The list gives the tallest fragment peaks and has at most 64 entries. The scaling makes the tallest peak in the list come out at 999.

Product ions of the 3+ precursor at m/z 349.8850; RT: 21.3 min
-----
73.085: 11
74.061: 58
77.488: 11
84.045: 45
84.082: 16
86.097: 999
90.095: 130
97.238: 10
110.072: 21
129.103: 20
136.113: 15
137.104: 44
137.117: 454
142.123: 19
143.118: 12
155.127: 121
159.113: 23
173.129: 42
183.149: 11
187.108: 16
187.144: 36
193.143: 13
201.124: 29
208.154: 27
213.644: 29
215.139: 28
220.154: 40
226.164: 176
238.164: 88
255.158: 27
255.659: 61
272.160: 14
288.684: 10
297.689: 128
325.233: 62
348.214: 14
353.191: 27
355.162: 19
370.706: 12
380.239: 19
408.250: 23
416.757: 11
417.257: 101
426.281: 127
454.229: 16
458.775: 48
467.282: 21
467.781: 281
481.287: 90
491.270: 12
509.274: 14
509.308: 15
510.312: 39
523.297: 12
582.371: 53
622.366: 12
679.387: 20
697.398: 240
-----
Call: ITK(+8)DGVTVAK(+8) (confidence 99%)
Mods: a heavy SILAC label on K3 and a heavy SILAC label on K10; Formula: C33[13C]12H82N8[15N]4O15; Intensity explained: 77%; Bond coverage: 9 of 9; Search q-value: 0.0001; Precursor neutral mass: 1046.633 Da
Peak assignments: [(155.127, "y1"), (226.164, "y2"), (325.233, "y3"), (426.281, "y4"), (213.644, "y4^2+"), (582.371, "y6"), (697.398, "y7"), (417.257, "y8^2+"), (467.781, "y9^2+"), (215.139, "b2"), (523.297, "b5"), (622.366, "b6"), (137.117, "y1-18"), (208.154, "y2-18"), (679.387, "y7-18"), (408.250, "y8-18^2+"), (458.775, "y9-18^2+"), (187.144, "a2"), (173.129, "internal VT-28"), (201.124, "internal VT"), (220.154, "internal TK(+8)-18"), (238.164, "internal TK(+8)"), (272.160, "internal TVA"), (353.191, "internal TK(+8)D"), (74.061, "Imm-T"), (86.097, "Imm-L/I")]

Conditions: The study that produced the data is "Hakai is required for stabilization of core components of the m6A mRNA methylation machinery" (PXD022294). Sample organism: Drosophila melanogaster. Conditions of this sample: strain: S2R+; material: cells; silac mix: Hakai knockdown (heavy) vs lacZ control knockdown (light), forward. Proteins were cut into peptides with trypsin. The instrument was Q Exactive Plus, and the fragmentation method was HCD.